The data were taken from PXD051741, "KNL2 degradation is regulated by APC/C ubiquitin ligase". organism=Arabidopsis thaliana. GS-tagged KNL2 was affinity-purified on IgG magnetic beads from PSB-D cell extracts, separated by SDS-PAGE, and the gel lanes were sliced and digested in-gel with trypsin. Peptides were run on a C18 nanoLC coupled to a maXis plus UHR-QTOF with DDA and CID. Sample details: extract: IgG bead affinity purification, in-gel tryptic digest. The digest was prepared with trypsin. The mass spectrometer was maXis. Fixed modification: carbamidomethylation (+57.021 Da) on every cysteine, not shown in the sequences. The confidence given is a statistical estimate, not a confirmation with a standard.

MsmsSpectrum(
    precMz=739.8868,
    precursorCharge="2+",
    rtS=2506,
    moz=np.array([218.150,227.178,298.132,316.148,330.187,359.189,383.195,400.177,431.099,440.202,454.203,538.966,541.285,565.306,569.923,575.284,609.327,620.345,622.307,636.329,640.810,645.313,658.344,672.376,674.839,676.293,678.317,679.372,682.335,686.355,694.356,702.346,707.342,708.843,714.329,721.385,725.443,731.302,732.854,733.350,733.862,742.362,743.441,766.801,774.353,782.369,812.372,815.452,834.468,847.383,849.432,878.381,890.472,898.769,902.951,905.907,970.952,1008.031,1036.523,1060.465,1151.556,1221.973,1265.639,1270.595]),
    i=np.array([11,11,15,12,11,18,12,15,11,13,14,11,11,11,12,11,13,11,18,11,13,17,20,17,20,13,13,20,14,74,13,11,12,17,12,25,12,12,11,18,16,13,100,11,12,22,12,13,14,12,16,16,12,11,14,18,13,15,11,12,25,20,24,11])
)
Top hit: TLIDSDLTSSSALR
ID confidence: 0.90
Modifications: none | Elemental formula: C61H107N17O25 | Monoisotopic mass: 1477.7624 Da | Bond coverage: 5 of 13 | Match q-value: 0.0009 | Observed mass: 1477.759 Da | Order not fixed by the main ion series: T1-I3, S5-D6, S9-R14
What each peak is:
| m/z | ion |
|---|---|
| 620.345 | y6 |
| 645.313 | b6 |
| 721.385 | y7 |
| 834.468 | y8 |
| 1036.523 | y10 |
| 1151.556 | y11 |